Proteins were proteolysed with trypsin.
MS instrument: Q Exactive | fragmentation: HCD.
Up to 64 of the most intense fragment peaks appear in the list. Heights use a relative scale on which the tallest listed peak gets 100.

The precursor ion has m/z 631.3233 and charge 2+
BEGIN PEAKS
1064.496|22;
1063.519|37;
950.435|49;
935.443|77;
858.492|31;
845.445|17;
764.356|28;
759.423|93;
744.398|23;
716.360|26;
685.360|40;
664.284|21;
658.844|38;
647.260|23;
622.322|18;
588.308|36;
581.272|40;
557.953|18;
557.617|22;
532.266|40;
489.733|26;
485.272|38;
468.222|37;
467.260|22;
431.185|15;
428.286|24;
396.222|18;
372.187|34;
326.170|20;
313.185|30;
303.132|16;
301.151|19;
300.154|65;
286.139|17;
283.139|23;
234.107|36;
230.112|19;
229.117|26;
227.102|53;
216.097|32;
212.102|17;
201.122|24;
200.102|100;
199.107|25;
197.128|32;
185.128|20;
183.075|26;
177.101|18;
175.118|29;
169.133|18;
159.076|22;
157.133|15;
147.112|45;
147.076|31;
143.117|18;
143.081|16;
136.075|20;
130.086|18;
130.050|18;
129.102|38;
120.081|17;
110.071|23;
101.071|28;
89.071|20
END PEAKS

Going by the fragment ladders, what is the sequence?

A neutral mass of 1260.632 Da follows from the precursor at m/z 631.3233 with charge 2+.

y ladder, starting at 19.018 for water plus a proton, read from the C-terminus:
y1 147.076: +128.058 = Q
y2 234.107: +87.031 = S
y? 664.284: +430.177 = a stretch of undetermined residues
Beyond the last y ion, up to the whole peptide (MH+): 597.36 = a stretch of undetermined residues

b ladder, read from the N-terminal end, beginning with a proton (1.007):
b2 143.081: +142.074 = maybe A + A
b3 230.112: +87.031 = S
b4 301.151: +71.039 = A
b5 372.187: +71.036 = A
b6 485.272: +113.085 = L/I

Given the precursor mass, the b ion at 485.272 and the y ion at 664.284 break bonds that are 113.09 apart: L/I

From these steps alone: <142.074>SAALL<430.177>SQ. Each L may be isoleucine.

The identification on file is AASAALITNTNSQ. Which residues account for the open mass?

142.074 = AA (calculated 142.074)
430.177 = TNTN (calculated 430.181)
Peptide mass: 1260.631 Da (calculated).

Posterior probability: 0.99
What each peak is:
| m/z | ion |
|---|---|
| 101.071 | Imm-Q |
| 130.050 | y1-NH3 |
| 143.081 | b2 |
| 147.076 | y1 |
| 212.102 | b3-H2O |
| 216.097 | y2-H2O |
| 230.112 | b3 |
| 234.107 | y2 |
| 283.139 | b4-H2O |
| 301.151 | b4 |
| 372.187 | b5 |
| 431.185 | y4-H2O |
| 467.260 | b6-H2O |
| 485.272 | b6 |
| 647.260 | y6-NH3 |
| 664.284 | y6 |